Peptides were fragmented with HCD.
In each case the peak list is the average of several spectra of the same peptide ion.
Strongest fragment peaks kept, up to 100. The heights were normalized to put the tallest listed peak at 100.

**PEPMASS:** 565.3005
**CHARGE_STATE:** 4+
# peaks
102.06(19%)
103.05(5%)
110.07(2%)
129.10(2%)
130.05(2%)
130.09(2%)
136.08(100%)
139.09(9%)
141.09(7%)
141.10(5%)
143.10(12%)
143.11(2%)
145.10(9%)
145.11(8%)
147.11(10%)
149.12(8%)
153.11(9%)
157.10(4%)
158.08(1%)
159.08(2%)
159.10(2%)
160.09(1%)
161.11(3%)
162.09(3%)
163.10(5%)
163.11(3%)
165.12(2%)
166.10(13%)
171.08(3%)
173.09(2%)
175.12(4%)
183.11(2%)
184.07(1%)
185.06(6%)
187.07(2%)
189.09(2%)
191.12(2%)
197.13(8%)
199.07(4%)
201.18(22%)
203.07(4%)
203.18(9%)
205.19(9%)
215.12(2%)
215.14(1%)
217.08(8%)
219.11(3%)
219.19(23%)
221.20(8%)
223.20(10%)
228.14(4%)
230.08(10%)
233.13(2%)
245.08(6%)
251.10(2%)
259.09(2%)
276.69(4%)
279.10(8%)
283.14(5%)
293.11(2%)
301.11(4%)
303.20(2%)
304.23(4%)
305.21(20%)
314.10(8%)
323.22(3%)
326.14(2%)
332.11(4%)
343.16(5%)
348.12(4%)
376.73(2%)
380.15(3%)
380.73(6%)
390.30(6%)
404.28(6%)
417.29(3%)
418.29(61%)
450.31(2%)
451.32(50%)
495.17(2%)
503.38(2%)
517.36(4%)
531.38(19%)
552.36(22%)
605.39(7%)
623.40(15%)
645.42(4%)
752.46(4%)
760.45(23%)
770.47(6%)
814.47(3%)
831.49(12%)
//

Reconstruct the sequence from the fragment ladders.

The precursor has m/z 565.3005 and charge 4+, which gives a neutral mass of 2257.173 Da.

y series read C-terminus first; origin at water plus a proton (19.018):
y1 451.32: +432.30 = K(+304.21)
y2 552.36: +101.04 = T
y3 623.40: +71.04 = A
y4 770.47: +147.07 = F
Last y -> MH+ (whole peptide): 1487.71 = unidentified residues

Take a proton (1.007) as the start and read the b series from the N-terminus:
b1 418.29: +417.28 = L/I with the terminal +304.21
b2 531.38: +113.09 = L/I
b3 645.42: +114.04 = N
b4 760.45: +115.03 = D
b5 831.49: +71.04 = A

Between the cleavages of b 831.49 and y 770.47, by the precursor mass: 657.23 = unidentified residues

Combined: (itraq8)-LLNDA[657.23]FATK(itraq8). These steps give only the mass of each gap. Mass does not tell L from I, so L stands for either.

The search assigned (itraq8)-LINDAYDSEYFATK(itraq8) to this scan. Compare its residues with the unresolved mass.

657.23: YDSEY, 657.228 by calculation
Calculated mass 2257.173 Da; observed 2257.173 Da.

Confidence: near certain
Interpreted peaks: 451.32 y1+ +K(itraq8); 552.36 y2+ +T; 276.69 y2++; 623.40 y3+ +A; 770.47 y4+ +F; 418.29 b1+ +(itraq8)-L; 531.38 b2+ +I; 645.42 b3+ +N; 760.45 b4+ +D; 831.49 b5+ +A; 605.39 y3-H2O+; 303.20 y3-H2O++; 752.46 y4-H2O+; 376.73 y4-H2O++; 814.47 b5-NH3+; 390.30 a1+; 503.38 a2+; 145.10 AT-CO internal; 159.08 DA-CO internal; 173.09 AT internal; 185.06 DS-H2O internal; 187.07 DA internal; 189.09 SE-CO internal; 191.12 FA-CO internal; 199.07 SE-H2O internal; 203.07 DS internal; 217.08 SE internal; 219.11 FA internal; 228.14 IN internal; 230.08 ND internal; 251.10 YD-CO internal; 279.10 YD internal; 293.11 EY internal; 301.11 NDA internal; 314.10 DSE-H2O internal; 332.11 DSE internal; 343.16 IND internal; 380.15 SEY internal; 495.17 YDSE internal; 102.06 immonium E; 136.08 immonium Y; 305.21 cleaved tag